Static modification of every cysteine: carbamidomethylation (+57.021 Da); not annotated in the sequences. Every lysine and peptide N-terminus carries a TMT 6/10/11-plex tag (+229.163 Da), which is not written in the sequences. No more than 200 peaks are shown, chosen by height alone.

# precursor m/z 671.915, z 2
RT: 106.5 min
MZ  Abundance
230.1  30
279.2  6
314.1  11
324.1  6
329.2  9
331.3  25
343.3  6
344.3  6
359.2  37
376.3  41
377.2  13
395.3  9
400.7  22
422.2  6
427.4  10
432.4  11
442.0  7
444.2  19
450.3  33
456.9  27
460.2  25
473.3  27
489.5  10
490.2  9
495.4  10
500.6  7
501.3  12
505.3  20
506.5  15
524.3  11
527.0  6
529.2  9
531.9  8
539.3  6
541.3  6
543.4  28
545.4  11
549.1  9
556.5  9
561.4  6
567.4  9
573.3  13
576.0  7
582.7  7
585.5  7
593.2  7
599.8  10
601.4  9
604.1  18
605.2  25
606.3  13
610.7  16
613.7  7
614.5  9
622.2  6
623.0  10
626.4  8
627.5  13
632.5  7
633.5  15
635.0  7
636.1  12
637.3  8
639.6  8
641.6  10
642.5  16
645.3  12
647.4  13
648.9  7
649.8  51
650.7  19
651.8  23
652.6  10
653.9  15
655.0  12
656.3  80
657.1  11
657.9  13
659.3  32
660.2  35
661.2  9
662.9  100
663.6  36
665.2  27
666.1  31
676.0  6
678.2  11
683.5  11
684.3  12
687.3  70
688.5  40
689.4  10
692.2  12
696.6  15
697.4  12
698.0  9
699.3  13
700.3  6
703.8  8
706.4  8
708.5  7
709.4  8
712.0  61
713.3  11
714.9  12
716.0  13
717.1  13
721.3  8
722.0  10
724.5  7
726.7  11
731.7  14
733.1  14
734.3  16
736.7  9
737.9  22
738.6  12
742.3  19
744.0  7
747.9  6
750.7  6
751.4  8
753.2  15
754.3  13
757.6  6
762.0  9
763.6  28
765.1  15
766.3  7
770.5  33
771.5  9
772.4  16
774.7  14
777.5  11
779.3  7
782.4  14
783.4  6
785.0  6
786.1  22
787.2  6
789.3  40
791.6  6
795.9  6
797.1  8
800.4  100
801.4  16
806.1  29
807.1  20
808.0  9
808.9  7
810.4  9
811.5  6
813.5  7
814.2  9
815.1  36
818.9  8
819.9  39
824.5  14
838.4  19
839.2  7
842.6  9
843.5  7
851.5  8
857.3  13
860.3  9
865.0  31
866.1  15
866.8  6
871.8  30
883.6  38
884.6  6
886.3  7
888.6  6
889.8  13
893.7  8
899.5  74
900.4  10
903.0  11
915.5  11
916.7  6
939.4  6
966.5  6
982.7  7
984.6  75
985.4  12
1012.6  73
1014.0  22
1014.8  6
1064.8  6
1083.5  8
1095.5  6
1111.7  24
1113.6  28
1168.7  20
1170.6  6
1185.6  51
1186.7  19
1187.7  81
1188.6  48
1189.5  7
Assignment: ETLNIVLVGR
Chance of being right: 99%
Modified residues: only the fixed ones
Molecular formula: C57[13C]4H108N15[15N]O17
Theoretical neutral mass: 1341.8183 Da
Intensity explained: 28%
Bonds covered: 9 of 9
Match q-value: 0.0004
Protein: GTPase IMAP family member 8 (GIMAP8, Q8ND71)
Location: 437-446
Neutral mass: 1341.815 Da
Labelled peaks:
y4 444.2
y5 543.4
y6 656.3
y7 770.5
y8 883.6
y9 984.6
b1 359.2
b2 460.2
b3 573.3
b4 687.3
b5 800.4
b6 899.5
b7 1012.6
b8 1111.7
b9 1168.7
y3-NH3 314.1
a3 545.4
y3 or a1 331.3
prec-H2O++ 662.9
b4 M+1 688.5
y7 M+1 771.5
b5 M+1 801.4
y8 M+1 884.6
b6 M+1 900.4
y9 M+1 985.4

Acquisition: Source organism: Homo sapiens. Peptides were generated by digestion with trypsin. The measurements used Orbitrap Fusion as the mass spectrometer and CID for fragmentation. Fragment m/z values are accurate only to about 0.5.